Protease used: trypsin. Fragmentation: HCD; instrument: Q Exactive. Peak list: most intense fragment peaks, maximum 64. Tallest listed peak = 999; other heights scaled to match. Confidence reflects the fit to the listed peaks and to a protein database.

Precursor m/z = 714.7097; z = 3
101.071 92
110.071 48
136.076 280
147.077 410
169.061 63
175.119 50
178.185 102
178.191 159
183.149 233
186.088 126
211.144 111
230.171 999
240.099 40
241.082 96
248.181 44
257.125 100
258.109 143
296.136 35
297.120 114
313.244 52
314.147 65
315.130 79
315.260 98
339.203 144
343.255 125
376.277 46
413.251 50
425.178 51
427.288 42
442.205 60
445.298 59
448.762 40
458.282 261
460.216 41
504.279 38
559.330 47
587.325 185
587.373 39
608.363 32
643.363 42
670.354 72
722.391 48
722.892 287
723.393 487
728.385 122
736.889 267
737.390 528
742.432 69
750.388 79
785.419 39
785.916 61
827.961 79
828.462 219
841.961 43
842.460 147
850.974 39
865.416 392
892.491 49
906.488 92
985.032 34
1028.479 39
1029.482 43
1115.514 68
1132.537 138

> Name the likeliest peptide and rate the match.
(+229.16)-IDEYDYSK(+229.16)PIQGQQ
Match confidence: confident

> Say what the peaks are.
y1	147.077
y4	460.216
y6	670.354
b1	343.255
b2	458.282
b3	587.325
b4	750.388
b5	865.416
b6	1028.479
b7	1115.514
b8^2	736.889
b9^2	785.419
b10^2	841.961
y2-H2O	257.125
y2-NH3	258.109
y3-H2O	314.147
y3-NH3	315.130
y4-H2O	442.205
a1	315.260
a3	559.330
a4	722.391
int(PIQ)	339.203
int(YSK(+229.16))	608.363
int(DYSK(+229.16))	723.393
immonium Q	101.071
immonium Y	136.076
whole tag	230.171
b9^2 M+1	785.916
b6 M+1	1029.482

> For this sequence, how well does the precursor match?
Theoretical m/z = 714.7088, thus error = +1.2 ppm.

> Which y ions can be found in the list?
y1, y4 and y6.

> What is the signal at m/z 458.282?
It is b2 at m/z 458.282: the first 2 residues (ID), charge 1+.

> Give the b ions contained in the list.
b1, b2, b3, b4, b5, b6, b7, b8, b9 and b10.